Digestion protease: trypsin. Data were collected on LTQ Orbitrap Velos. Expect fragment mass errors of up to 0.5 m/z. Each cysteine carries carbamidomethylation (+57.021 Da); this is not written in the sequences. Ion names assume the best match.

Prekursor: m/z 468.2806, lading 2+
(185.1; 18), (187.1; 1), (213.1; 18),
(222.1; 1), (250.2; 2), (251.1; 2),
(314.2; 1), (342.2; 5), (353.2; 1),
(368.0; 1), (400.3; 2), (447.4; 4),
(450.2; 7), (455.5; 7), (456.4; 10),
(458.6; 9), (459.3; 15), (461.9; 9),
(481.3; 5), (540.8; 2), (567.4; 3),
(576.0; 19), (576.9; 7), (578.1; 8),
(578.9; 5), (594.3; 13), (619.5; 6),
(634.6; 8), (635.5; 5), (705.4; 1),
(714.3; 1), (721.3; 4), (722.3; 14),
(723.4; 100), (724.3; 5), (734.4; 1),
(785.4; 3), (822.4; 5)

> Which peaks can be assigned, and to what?
723.4  y6+
213.1  b2+
185.1  a2+
459.3  p-H2O++
594.3  y5+
342.2  b3+
481.3  y4+
822.4  y7+
724.3  y6+ iso1
785.4  b7+
714.3  b6+
222.1  y2+
314.2  a3+

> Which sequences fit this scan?
LVELCVAK(+4)
How sure: 99%
Next best: -

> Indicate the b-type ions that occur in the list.
b2, b3, b6 and b7.

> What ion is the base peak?
m/z 723.4: y6+, the last 6 residues (ELCVAK), charge 1+.

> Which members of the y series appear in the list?
y2, y4, y5, y6 and y7.

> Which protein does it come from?
Ubiquitin carboxyl-terminal hydrolase 9X (USP9X, Q93008), residues 155 to 162; number of other genes with the same peptide: 1.